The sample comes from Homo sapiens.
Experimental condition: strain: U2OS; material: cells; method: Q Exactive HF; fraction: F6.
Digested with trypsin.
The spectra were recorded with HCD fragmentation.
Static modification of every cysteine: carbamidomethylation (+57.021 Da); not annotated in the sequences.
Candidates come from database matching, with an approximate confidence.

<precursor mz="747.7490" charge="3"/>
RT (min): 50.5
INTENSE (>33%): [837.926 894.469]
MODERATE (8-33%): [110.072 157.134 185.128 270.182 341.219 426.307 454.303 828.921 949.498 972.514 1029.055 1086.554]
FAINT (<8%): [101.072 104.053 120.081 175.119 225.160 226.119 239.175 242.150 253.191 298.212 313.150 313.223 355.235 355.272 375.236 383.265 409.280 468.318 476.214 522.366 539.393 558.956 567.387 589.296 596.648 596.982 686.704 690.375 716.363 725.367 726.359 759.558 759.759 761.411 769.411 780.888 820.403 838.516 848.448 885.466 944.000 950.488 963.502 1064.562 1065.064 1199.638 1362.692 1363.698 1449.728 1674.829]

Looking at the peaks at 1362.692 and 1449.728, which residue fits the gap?
The gap comes to 87.036. The residue that fits is serine (S), residue mass 87.032.

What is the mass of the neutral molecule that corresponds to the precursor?
First m/z − 1.00728, then × 3: 2240.225 Da.

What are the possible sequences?
LALGVLPQSYIHTSASLDISR
Match probability: 0.99

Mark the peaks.
101.072	imm Q
110.072	imm H
157.134	a2
175.119	y1
185.128	b2
226.119	internal PQ
242.150	internal ALG
270.182	internal LGV
298.212	b3
313.150	internal PQS
341.219	internal ALGV
355.235	b4
375.236	y3
383.265	internal LGVL
426.307	a5
454.303	b5
476.214	internal PQSY
539.393	a6
567.387	b6
589.296	internal PQSYI
690.375	y6
716.363	y13-H2O++
725.367	y13++
726.359	internal PQSYIH
761.411	y7
780.888	y14-NH3++
828.921	y15-H2O++
837.926	y15++
848.448	y8
885.466	y16-H2O++
894.469	y16++
944.000	y17++
949.498	y9
963.502	y18-H2O++
972.514	y18++
1029.055	y19++
1086.554	y10
1199.638	y11
1362.692	y12
1363.698	y12 isotope
1449.728	y13

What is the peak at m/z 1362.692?
The ion y12 gives the peak at m/z 1362.692; it corresponds to the last 12 residues (YIHTSASLDISR), charge 1+.